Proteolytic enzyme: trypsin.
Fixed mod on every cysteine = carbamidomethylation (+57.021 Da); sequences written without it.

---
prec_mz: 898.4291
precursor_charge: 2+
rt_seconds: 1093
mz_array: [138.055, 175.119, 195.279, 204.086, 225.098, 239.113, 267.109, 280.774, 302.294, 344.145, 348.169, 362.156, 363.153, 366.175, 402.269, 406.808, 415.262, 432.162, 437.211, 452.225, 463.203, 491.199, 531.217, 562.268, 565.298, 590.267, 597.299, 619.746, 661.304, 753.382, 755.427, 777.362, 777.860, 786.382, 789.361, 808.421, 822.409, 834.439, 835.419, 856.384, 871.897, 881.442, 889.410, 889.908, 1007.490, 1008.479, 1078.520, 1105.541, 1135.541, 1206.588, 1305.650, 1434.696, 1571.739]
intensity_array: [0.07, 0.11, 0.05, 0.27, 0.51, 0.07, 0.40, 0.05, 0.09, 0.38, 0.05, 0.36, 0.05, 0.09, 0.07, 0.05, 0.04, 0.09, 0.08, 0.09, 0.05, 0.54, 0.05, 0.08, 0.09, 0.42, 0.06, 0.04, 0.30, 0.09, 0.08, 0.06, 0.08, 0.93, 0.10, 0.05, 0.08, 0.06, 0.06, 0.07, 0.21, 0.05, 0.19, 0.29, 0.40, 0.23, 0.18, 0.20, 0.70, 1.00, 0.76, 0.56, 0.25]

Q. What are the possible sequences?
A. {"SHHEVAGAGQQEINYR": "99%"}

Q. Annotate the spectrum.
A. y1+ (175.119) | b2+ (225.098) | HE-CO internal (239.113) | HE internal (267.109) | b3-H2O+ (344.145) | HEV-H2O internal (348.169) | b3+ (362.156) | HEV internal (366.175) | HEVA internal (437.211) | y3+ (452.225) | a4+ (463.203) | b4+ (491.199) | a5+ (562.268) | b5+ (590.267) | b6+ (661.304) | y14-NH3++ (777.860) | y14++ (786.382) | b8+ (789.361) | y6+ (822.409) | prec-NH3++ (889.908) | y8+ (1007.490) | y9+ (1078.520) | y10+ (1135.541) | y11+ (1206.588) | y12+ (1305.650) | y13+ (1434.696) | y14+ (1571.739)

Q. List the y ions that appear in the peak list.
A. y1, y3, y6, y8, y9, y10, y11, y12, y13 and y14.

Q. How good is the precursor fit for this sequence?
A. The error is +2.2 ppm, given a calculated m/z of 898.4272.